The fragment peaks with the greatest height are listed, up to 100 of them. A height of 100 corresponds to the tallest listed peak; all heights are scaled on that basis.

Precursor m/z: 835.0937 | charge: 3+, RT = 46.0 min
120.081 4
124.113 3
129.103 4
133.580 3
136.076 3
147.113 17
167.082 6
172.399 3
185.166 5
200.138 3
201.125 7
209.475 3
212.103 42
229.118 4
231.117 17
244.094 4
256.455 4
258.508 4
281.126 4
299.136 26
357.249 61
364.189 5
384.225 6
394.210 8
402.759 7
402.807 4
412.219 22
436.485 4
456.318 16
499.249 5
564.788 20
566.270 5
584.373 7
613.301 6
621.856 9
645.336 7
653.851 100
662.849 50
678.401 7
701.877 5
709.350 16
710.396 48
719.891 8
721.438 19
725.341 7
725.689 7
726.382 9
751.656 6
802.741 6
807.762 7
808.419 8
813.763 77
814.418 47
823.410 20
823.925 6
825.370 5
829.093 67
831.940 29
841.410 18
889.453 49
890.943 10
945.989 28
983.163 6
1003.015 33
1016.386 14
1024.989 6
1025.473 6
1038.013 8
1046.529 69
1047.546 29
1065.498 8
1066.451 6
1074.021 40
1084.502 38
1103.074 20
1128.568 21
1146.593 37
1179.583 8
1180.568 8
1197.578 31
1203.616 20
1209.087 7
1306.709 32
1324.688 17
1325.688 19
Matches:
1. PNSLSNLDQDLPNNM(ox)IHQVPIK (confidence 0.99)
PTMs: oxidation on M15; Elemental formula: C107H175N31O36S; Calculated mass: 2502.2537 Da; Protein match: UDP-glucose:glycoprotein glucosyltransferase 1 (UGGT1, Q9NYU2); Residues: 1445-1466; Taxon: Homo sapiens; Neutral mass: 2502.259 Da; Order taken from the database: Q9-D10, P12-I16, P20-I21
Explained peaks:
y1-H2O	129.103
y1	147.113
int(SL)	201.125
b2	212.103
int(LD)	229.118
int(DQ)	244.094
b3-H2O	281.126
b3	299.136
y3	357.249
a4	384.225
b4-H2O	394.210
b4	412.219
y4	456.318
b5	499.249
y5	584.373
b6	613.301
y11-CH4SO 2+	621.856
y11-NH3 2+	645.336
y11 2+	653.851
y12-NH3 2+	701.877
b7-NH3	709.350
y12 2+	710.396
y6	721.438
b7	726.382
y21 3+	802.741
prec-CH4SO 3+	813.763
b8-H2O	823.410
prec-H2O 3+	829.093
y14 2+	831.940
b8	841.410
y15 2+	889.453
y16 2+	945.989
y17 2+	1003.015
y18-NH3 2+	1038.013
y18 2+	1046.529
b19-NH3 2+	1065.498
b19 2+	1074.021
b10	1084.502
y19 2+	1103.074
y20 2+	1146.593
b11-H2O	1179.583
b11-NH3	1180.568
b11	1197.578
y21 2+	1203.616
y11	1306.709

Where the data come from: Organism: Homo sapiens. Fragmentation: HCD.